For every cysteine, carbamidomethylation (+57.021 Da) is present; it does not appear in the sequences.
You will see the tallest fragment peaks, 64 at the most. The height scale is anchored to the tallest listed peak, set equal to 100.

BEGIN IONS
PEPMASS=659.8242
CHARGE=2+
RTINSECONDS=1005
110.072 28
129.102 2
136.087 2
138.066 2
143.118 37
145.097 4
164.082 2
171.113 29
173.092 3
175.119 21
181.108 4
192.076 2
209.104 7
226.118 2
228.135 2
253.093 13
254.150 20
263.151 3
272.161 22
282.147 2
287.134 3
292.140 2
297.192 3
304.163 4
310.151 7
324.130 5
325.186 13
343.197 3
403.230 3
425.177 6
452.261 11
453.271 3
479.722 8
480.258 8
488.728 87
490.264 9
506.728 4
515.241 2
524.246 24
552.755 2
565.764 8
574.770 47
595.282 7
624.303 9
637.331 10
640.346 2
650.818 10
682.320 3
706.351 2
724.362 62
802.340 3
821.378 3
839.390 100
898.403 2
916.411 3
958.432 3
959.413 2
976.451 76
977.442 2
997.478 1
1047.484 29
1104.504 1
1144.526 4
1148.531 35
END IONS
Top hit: AVTAHDSFSVER 99%
PTMs: none
Elemental formula: C56H87N17O20
Calculated monoisotopic mass: 1317.6313 Da
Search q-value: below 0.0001
Taxon: Sordaria macrospora
Order not fixed by the main ion series: none
Peak assignments:
y1	175.119
y2	304.163
y3	403.230
y4	490.264
y5	637.331
y6	724.362
y7	839.390
y8	976.451
y8++	488.728
y9	1047.484
y9++	524.246
y10	1148.531
y10++	574.770
y11++	624.303
b2	171.113
b3	272.161
b4	343.197
b5	480.258
b6	595.282
b7	682.320
b9	916.411
b11	1144.526
y2-NH3	287.134
y6-H2O	706.351
y7-H2O	821.378
y8-H2O	958.432
y8-NH3	959.413
y8-H2O++	479.722
y9-H2O++	515.241
y10-H2O++	565.764
b3-H2O	254.150
b4-H2O	325.186
b9-H2O	898.403
b10-H2O	997.478
a2	143.118
a5	452.261
parent-H2O++	650.818
internal-TA-CO	145.097
internal-TA	173.092
internal-AH-CO	181.108
internal-AH	209.104
internal-HD	253.093
internal-TAH-H2O	292.140
internal-TAH	310.151
internal-AHD	324.130
internal-TAHD	425.177
H immonium	110.072

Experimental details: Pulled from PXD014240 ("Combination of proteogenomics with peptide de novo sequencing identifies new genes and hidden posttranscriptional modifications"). Sample organism: Sordaria macrospora. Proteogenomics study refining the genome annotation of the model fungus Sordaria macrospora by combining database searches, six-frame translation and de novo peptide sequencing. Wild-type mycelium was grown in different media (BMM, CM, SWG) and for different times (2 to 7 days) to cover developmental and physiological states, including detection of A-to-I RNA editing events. Experimental condition: strain: R19027 (wild type); genotype: wild type; genome: PRJNA391581; material: mycelium; time: 7 days; medium: BMM liquid medium; method: trypsin digestion, pH 8. The digesting enzyme was trypsin.